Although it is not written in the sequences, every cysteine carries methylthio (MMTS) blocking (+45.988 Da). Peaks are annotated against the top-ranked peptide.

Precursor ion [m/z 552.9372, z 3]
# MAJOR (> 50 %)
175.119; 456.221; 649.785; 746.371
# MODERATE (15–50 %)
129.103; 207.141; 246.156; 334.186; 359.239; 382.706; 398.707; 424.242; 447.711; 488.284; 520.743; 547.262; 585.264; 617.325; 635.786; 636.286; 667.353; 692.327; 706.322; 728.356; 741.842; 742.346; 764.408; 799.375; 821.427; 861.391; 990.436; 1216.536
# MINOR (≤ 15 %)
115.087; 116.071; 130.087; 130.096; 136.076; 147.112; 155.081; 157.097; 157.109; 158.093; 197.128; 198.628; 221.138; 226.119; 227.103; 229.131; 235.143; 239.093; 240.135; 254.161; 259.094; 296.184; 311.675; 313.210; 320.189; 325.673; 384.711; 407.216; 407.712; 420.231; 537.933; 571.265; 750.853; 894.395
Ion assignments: 175.12 is y1+ +R; 246.16 is y2+ +A; 359.24 is y3+ +L; 488.28 is y4+ +E; 617.33 is y5+ +E; 746.37 is y6+ +E; 861.39 is y7+ +D; 990.44 is y8+ +E; 1216.54 is y10+ +PE; 750.85 is y12++ +RQ; 313.21 is b2+ +RR; 157.11 is b2++; 221.14 is b3++ +Q; 334.19 is b5++ +PE; 398.71 is b6++ +E; 456.22 is b7++ +D; 520.74 is b8++ +E; 585.26 is b9++ +E; 649.79 is b10++ +E; 706.32 is b11++ +L; 741.84 is b12++ +A; 158.09 is y1-NH3+; 229.13 is y2-NH3+; 728.36 is y6-H2O+; 296.18 is b2-NH3+; 424.24 is b3-NH3+; 325.67 is b5-NH3++; 447.71 is b7-NH3++; 547.26 is p-NH3+++; 226.12 is internal QP; 227.10 is internal PE; 259.09 is internal EE; 742.35 is b12++ iso1
Candidate: RRQPEEDEEELAR, probability 0.99
Modified residues: none; Mass error: +2.1 ppm; Cleavages seen: 11 of 12; Protein match: AP-3 complex subunit delta-1 (Ap3d1, O54774); Location: 655-667; Species: Mus musculus; Neutral mass: 1655.790 Da; Order not shown by the fragments: P4-E5

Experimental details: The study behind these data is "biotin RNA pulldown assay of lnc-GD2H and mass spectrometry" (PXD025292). Derived from Mus musculus. The sample: strain: C2C12; material: myoblast cell protein extract; treatment: biotinylated lnc-GD2H RNA pulldown; extract: streptavidin RNA pulldown, excised gel band. The enzyme used for digestion was trypsin. Recorded on Q Exactive.